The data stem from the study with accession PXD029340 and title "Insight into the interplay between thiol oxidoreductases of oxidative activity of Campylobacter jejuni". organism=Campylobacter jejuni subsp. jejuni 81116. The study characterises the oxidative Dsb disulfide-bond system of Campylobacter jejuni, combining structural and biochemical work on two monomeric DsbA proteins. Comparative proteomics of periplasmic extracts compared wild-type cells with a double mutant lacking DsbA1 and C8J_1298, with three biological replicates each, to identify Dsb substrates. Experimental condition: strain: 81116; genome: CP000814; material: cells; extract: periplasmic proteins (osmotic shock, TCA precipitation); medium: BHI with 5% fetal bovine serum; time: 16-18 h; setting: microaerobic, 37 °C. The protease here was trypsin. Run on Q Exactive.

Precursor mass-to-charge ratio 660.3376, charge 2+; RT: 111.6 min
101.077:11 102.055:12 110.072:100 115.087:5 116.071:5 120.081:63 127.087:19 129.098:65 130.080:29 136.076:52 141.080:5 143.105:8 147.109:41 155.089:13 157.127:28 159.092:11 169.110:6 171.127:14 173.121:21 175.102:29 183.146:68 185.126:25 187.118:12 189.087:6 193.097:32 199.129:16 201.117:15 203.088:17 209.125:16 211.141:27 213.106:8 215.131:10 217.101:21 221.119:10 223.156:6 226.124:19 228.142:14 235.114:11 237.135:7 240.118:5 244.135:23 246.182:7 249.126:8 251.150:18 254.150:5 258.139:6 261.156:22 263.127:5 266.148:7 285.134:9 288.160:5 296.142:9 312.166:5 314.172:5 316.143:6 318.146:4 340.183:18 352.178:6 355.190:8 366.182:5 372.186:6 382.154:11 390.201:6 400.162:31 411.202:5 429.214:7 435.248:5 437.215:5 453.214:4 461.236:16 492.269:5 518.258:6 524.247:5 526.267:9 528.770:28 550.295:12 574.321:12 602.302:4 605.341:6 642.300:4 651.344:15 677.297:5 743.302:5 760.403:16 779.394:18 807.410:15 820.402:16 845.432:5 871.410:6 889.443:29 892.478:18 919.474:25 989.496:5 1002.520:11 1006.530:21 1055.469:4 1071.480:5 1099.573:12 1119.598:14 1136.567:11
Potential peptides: {"GYPIEWLAENK": "99%"}
Mods: none | Chemical formula: C62H90N14O18 | Error: +3.7 ppm | Explained intensity: 17% | Bond coverage: 8 of 10 | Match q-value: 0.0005 | Precursor neutral mass: 1318.661 Da | Residues whose order the peaks leave open: G1-Y2, N10-K11
Peak assignments: y2+ at 261.156, y3+ at 390.201, y4+ at 461.236, y5+ at 574.321, y6+ at 760.403, y7+ at 889.443, y8+ at 1002.520, y9+ at 1099.573, y9++ at 550.295, b3+ at 318.146, y3-H2O+ at 372.186, a2+ at 193.097, Imm-E at 102.055, Imm-Y at 136.076, Imm-W at 159.092